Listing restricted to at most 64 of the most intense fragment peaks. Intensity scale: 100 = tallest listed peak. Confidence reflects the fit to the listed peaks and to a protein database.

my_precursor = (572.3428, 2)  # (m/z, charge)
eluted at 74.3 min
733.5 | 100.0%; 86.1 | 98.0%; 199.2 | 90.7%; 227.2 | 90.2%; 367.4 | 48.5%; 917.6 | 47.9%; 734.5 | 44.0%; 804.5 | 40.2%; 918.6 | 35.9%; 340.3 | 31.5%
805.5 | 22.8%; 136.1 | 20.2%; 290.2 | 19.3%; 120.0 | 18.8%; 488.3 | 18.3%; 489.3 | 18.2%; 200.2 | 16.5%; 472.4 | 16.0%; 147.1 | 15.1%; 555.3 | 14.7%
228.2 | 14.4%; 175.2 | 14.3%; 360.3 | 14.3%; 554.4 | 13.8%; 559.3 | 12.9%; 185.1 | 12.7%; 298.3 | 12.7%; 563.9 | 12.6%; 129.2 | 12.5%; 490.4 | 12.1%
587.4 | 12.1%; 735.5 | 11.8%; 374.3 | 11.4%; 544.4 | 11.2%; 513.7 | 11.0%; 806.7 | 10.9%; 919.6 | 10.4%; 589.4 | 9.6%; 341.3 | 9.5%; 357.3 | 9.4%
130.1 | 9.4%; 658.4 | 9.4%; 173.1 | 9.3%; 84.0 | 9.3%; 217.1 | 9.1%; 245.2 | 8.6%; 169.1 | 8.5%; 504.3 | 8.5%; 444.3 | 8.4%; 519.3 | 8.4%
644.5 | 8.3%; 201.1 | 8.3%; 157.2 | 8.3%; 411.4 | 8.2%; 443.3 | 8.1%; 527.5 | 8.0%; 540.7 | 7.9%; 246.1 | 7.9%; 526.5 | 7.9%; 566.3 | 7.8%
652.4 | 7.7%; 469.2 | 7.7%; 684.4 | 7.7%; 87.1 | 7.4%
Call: LLLAPFDQVK, 99%
Chemical formula: C55H90N12O14; Calculated monoisotopic mass: 1142.6699 Da; Backbone bonds with an ion: 6 of 9; Organism: Toxoplasma gondii; Precursor neutral mass: 1142.671 Da; Residues the ladder does not order: P5-F6, Q8-V9
Fragment assignments: {"y6": 733.5, "a2": 199.2, "b2": 227.2, "y6++": 367.4, "y8": 917.6, "y6 iso1": 734.5, "y7": 804.5, "y8 iso1": 918.6, "b3": 340.3, "y7 iso1": 805.5, "imm(F)": 120.0, "y4": 489.3, "y1": 147.1, "y1-H2O": 129.2, "y3": 374.3, "y3-NH3": 357.3, "b4": 411.4}

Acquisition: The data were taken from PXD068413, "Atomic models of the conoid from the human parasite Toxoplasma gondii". The sample was obtained from Toxoplasma gondii. Digestion of the proteins employed trypsin. Instrument | Orbitrap Eclipse. Expect fragment mass errors of up to 0.5 m/z.